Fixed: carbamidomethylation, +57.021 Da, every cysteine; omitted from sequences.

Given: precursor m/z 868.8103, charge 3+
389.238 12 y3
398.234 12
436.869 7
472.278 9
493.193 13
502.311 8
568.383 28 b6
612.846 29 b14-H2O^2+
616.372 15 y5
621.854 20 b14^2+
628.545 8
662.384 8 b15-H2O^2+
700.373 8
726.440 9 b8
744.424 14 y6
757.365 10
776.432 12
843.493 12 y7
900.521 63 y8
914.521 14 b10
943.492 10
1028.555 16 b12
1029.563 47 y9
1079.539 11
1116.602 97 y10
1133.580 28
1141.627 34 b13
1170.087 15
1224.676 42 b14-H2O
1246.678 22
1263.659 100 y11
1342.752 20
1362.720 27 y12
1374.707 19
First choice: KAGVLVGTGMGGLTVFSEGVQNLIEK
Match probability: 0.99
Runners-up: none found
Elemental formula: C115H194N30O36S | Error: +3.8 ppm | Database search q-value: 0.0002 | Order not fixed by the main ion series: K1-V6, G7-T8, G9-M10, N22-L23, I24-K26

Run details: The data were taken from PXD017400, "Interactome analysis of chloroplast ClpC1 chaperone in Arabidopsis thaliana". The specimen is from Arabidopsis thaliana. Digestion protease: trypsin. MS instrument: Q Exactive.